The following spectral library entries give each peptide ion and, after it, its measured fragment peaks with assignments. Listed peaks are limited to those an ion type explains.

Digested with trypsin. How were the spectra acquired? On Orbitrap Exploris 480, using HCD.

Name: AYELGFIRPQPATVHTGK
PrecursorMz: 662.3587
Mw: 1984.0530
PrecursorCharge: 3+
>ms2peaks
- 102.055 (67) E immonium
- 110.071 (115) H immonium
- 120.081 (96) F immonium
- 129.102 (105) y1-H2O
- 136.075 (499) Y immonium
- 147.112 (63) y1
- 204.135 (42) y2
- 207.112 (1000) a2
- 215.138 (113) int EL-CO
- 235.107 (688) b2
- 243.132 (57) int EL
- 265.118 (40) int YE-CO
- 293.112 (86) int YE
- 305.181 (111) y3
- 364.150 (333) b3
- 424.227 (47) y4-H2O
- 442.240 (99) y4
- 596.331 (64) y11++
- 642.360 (34) y6
- 644.355 (34) y12-NH3++
- 652.878 (142) y12++
- 726.410 (160) y13++
- 745.914 (106) y14-H2O++
- 754.919 (814) y14++
- 802.457 (55) y15-H2O++
- 802.954 (77) y15-NH3++
- 810.451 (89) y8
- 811.460 (540) y15++
- 866.978 (99) y16-H2O++
- 867.476 (127) y16-NH3++
- 875.982 (521) y16++
- 1035.556 (55) y10
Reliability: 0.99

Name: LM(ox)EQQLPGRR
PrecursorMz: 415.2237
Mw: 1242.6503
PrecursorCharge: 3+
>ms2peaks
- 102.055 (399) E immonium
- 112.087 (113) R-NH3 immonium
- 175.119 (568) y1
- 197.128 (392) b2-CH4SO
- 261.126 (132) b2
- 393.890 (191) precursor-CH4SO+++
- 427.751 (148) y7++
- 483.267 (128) y8-H2O++
- 485.291 (183) y4
- 492.272 (1000) y8++
- 533.790 (549) y9-CH4SO++
- 565.787 (614) y9++
Reliability: 0.99

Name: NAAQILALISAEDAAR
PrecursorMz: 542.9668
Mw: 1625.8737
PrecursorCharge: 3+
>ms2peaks
- 101.071 (38) Q immonium
- 102.055 (46) E immonium
- 131.081 (65) int SA-CO
- 141.067 (31) int SA-H2O
- 157.133 (64) int LA-CO
- 158.092 (182) a2
- 159.076 (75) int SA
- 173.128 (61) int IS-CO
- 175.119 (102) y1
- 183.113 (36) int IS-H2O
- 185.129 (33) int LA
- 186.087 (136) b2
- 199.181 (81) int IL-CO
- 200.104 (67) int AQ
- 201.123 (35) int IS
- 227.176 (34) int IL
- 257.124 (65) b3
- 298.211 (38) int ILA
- 317.193 (159) y3
- 385.183 (60) b4
- 432.219 (157) y4
- 481.240 (38) b5-NH3
- 498.261 (105) b5
- 561.261 (295) y5
- 594.324 (42) b6-NH3
- 611.352 (85) b6
- 632.300 (293) y6
- 665.361 (215) b7-NH3
- 682.386 (258) b7
- 701.317 (37) y7-H2O
- 719.330 (1000) y7
- 778.449 (93) b8-NH3
- 795.476 (120) b8
- 832.411 (267) y8
- 945.497 (72) y9
- 1016.538 (80) y10
Reliability: 0.99

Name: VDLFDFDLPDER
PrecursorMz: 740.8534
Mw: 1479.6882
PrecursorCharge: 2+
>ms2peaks
- 102.055 (111) E immonium
- 120.081 (901) F immonium
- 175.118 (312) y1
- 187.108 (217) a2
- 201.123 (328) int DL-CO
- 215.102 (525) b2
- 229.118 (323) int DL
- 233.164 (241) int LF-CO
- 261.160 (111) int LF
- 263.103 (138) int FD
- 304.162 (624) y2
- 328.186 (657) b3
- 376.189 (281) int DLF
- 491.217 (114) int DLFD
- 499.211 (91) y4-NH3
- 516.241 (536) y4
- 590.286 (94) b5
- 629.325 (709) y5
- 744.357 (657) y6
- 891.422 (691) y7
- 1006.448 (1000) y8
- 1153.518 (782) y9
Reliability: 0.99

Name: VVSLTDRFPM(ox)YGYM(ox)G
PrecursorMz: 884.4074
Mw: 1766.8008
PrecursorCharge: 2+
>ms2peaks
- 120.081 (261) F immonium
- 136.076 (523) Y immonium
- 159.076 (339) y2-CH4SO
- 171.149 (867) a2
- 199.144 (540) b2
- 223.074 (1000) y2
- 268.165 (195) b3-H2O
- 286.175 (207) b3
- 386.136 (201) y3
- 606.223 (275) y5
- 771.426 (369) b7
- 850.299 (454) y7
- 852.411 (214) precursor-CH4SO++
- 890.509 (262) a8
- 918.505 (728) b8
- 1162.596 (344) b10
- 1325.648 (384) b11
- 1369.556 (270) y11
- 1382.678 (367) b12
- 1505.671 (316) y13-CH4SO
- 1545.742 (338) b13
- 1569.663 (283) y13
Reliability: 0.98